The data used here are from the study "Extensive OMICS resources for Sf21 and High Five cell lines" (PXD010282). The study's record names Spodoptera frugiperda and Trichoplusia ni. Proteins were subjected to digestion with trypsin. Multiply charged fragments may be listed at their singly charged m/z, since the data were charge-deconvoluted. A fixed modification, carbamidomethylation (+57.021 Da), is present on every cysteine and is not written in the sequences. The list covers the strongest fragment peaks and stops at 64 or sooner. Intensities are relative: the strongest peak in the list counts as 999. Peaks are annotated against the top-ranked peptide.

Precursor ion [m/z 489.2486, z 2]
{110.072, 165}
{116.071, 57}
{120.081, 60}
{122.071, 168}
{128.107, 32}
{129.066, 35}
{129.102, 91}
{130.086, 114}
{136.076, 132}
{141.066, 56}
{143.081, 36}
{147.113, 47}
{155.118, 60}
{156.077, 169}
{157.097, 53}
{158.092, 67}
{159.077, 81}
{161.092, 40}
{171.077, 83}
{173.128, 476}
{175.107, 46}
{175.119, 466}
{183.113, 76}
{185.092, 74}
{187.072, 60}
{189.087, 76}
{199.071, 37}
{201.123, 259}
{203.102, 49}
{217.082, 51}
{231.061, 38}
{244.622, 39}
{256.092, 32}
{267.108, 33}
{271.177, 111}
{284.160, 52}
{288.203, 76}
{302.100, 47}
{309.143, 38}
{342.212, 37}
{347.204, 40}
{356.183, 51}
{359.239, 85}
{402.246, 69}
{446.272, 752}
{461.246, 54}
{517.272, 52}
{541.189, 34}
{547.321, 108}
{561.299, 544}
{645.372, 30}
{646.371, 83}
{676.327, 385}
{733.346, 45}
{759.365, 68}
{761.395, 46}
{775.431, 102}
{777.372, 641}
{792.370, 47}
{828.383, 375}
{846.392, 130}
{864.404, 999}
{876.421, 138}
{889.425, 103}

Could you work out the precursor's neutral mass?
With 1.00728 as the proton mass, (m/z − 1.00728) × 2 = 976.483 Da.

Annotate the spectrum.
- y1, 175.12
- y2, 288.20
- y3, 359.24
- y4, 446.27
- y5, 561.30
- y6, 676.33
- y7, 777.37
- y8, 864.40
- b2, 201.12
- y1-NH3, 158.09
- y2-NH3, 271.18
- y3-NH3, 342.21
- y7-H2O, 759.37
- y8-H2O, 846.39
- b2-H2O, 183.11
- b3-H2O, 284.16
- a2, 173.13
- internal SA-H2O, 141.07
- internal SA, 159.08
- internal ST-CO, 161.09
- internal ST-H2O, 171.08
- internal ST, 189.09
- internal TD-H2O, 199.07
- internal TD, 217.08
- internal DD, 231.06

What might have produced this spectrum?
1. ISTDDSAIR (confident)